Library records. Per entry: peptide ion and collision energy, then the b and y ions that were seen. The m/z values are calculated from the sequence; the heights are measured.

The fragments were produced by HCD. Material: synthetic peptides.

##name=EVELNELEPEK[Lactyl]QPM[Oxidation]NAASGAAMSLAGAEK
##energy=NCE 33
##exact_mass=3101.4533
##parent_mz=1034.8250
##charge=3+
mz                  relative abundance  Ion
147.113             638                 y1
229.118             652                 b2
276.155             371                 y2
358.161             480                 b3
404.214             616                 y4
475.251             646                 y5
582.290             285                 y13^2+
588.335             271                 y6
675.367             679                 y7
714.330             629                 b6
796.874             629                 y17^2+
1005.503            666                 y11
1092.535            913                 y12
1163.573            999                 y13
1234.610            430                 y14
1437.678            493                 y27^2+
1592.741            316                 y17

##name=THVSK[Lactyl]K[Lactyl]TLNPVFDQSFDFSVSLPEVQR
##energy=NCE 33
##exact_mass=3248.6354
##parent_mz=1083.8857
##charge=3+
mz                  relative abundance  Ion
175.119             999                 y1
338.182             107                 b3
402.246             108                 y3
531.289             104                 y4
581.317             129                 y10^2+
628.341             705                 y5
741.425             174                 y6
828.457             463                 y7
927.526             138                 y8
1014.558            116                 y9
1153.621            353                 b9
1161.626            499                 y10
1276.653            255                 y11
1611.838            216                 b13

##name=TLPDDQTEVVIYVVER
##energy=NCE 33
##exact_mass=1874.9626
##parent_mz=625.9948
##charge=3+
mz                  relative abundance  Ion
175.119             213                 y1
215.139             342                 b2
304.162             61                  y2
403.230             293                 y3
502.298             435                 y4
665.362             999                 y5
670.304             30                  b6
778.446             607                 y6
877.514             410                 y7
900.395             94                  b8
976.583             198                 y8
999.463             75                  b9
1105.625            140                 y9
1206.673            112                 y10